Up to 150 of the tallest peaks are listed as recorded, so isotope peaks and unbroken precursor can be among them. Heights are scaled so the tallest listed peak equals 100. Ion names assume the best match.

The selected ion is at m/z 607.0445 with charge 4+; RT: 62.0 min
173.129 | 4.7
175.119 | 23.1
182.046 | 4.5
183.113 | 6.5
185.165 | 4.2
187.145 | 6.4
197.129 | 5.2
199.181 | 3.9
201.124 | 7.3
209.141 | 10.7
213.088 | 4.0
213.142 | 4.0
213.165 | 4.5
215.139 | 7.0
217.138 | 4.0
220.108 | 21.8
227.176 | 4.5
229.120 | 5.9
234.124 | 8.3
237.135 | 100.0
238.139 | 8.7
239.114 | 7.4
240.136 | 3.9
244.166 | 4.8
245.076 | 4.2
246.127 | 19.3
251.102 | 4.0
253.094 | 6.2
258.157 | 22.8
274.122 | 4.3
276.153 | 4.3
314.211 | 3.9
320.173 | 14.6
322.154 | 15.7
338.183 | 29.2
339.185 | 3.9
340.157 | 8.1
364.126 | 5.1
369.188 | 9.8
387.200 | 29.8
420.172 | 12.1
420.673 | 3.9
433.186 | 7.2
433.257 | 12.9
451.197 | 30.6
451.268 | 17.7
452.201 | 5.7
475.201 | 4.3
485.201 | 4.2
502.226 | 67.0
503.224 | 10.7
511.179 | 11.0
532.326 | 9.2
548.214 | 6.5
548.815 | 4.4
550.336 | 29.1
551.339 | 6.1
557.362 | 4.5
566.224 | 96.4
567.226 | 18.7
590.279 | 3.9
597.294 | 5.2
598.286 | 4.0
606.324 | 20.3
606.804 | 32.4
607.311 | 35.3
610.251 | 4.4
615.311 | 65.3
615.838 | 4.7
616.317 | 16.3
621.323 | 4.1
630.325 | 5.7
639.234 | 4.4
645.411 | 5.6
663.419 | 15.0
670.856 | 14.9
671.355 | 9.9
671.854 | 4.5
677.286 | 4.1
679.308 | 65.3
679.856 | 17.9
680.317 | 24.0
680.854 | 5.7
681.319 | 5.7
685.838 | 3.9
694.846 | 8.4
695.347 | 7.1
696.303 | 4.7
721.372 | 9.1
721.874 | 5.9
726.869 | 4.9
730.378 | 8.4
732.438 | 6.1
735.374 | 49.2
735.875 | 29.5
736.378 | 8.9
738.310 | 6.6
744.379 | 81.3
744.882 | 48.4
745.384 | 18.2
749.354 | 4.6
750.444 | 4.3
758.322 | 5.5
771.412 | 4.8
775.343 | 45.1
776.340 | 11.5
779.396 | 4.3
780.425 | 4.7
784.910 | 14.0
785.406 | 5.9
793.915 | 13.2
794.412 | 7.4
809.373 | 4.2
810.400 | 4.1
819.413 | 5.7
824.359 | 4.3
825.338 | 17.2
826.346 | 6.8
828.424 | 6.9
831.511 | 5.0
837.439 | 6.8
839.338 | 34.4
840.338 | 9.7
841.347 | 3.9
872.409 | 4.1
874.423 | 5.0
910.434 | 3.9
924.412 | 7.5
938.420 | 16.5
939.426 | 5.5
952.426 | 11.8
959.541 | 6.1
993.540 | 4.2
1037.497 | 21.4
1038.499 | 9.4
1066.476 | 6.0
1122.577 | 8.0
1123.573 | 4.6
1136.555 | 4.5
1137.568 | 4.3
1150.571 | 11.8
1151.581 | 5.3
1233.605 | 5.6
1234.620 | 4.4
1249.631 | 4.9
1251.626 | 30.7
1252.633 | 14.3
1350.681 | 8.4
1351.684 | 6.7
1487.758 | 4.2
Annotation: 175.119 [y_1 +R]; 322.154 [y_2 +M[Oxidation]]; 451.197 [y_3 +E]; 566.224 [y_4 +D]; 679.308 [y_5 +L]; 340.157 [y_5++]; 839.338 [y_6 +C[Carbamidomethyl]]; 420.172 [y_6++]; 237.135 [b_2 +VH]; 338.183 [b_3 +T]; 451.268 [b_4 +I]; 550.336 [b_5 +V]; 663.419 [b_6 +I]; 750.444 [b_7 +S]; 679.856 [b_12++]; 1487.758 [b_13 +E]; 744.379 [b_13++]; 793.915 [b_14++ +V]; 258.157 [y_2-CH4SO]; 387.200 [y_3-CH4SO]; 433.186 [y_3-H2O]; 502.226 [y_4-CH4SO]; 548.214 [y_4-H2O]; 615.311 [y_5-CH4SO]; 775.343 [y_6-CH4SO]; 320.173 [b_3-H2O]; 433.257 [b_4-H2O]; 532.326 [b_5-H2O]; 645.411 [b_6-H2O]; 732.438 [b_7-H2O]; 831.511 [b_8-H2O]; 548.815 [b_10-H2O++]; 670.856 [b_12-H2O++]; 735.374 [b_13-H2O++]; 784.910 [b_14-H2O++]; 209.141 [a_2]; 173.129 [internal IS-CO]; 183.113 [internal IS-H2O]; 187.145 [internal TI-CO]; 197.129 [internal TI-H2O]; 201.124 [internal IS]; 215.139 [internal TI]; 229.120 [internal EV]; 239.114 [internal HT]; 245.076 [internal DE]; 246.127 [internal C[Carbamidomethyl]L-CO]; 253.094 [internal HD]; 274.122 [internal C[Carbamidomethyl]L]; 511.179 [internal HDEE]; 238.139 [b_2 isotope]; 339.185 [b_3 isotope]; 420.673 [y_6++ isotope]; 452.201 [y_3 isotope]; 551.339 [b_5 isotope]; 567.226 [y_4 isotope]; 616.317 [y_5-CH4SO isotope]; 671.355 [b_12-H2O++ isotope]; 671.854 [b_12-H2O++ 2nd isotope]; 680.317 [y_5 isotope]; 681.319 [y_5 2nd isotope]; 735.875 [b_13-H2O++ isotope]; 736.378 [b_13-H2O++ 2nd isotope]; 744.882 [b_13++ isotope]; 745.384 [b_13++ 2nd isotope]; 776.340 [y_6-CH4SO isotope]; 785.406 [b_14-H2O++ isotope]; 794.412 [b_14++ isotope]; 840.338 [y_6 isotope]; 841.347 [y_6 2nd isotope]
Assignment: VHTIVISVQHDEEVC[Carbamidomethyl]LDEM[Oxidation]R [0.99]
Elemental formula: C101H165N29O36S2; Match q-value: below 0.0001; Protein match: S-adenosylmethionine synthase isoform type-2 (MAT2A, P31153); Residues: 200-219; Protein's organism: Homo sapiens; Neutral mass: 2424.149 Da

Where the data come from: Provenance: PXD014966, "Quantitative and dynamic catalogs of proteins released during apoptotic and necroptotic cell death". The sample comes from Homo sapiens. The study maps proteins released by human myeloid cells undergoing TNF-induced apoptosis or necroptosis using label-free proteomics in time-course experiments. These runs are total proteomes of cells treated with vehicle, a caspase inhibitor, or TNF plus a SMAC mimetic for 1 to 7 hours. Experimental condition: time: 7 h; method: label-free. The digesting enzyme was trypsin. The method of fragmentation was HCD.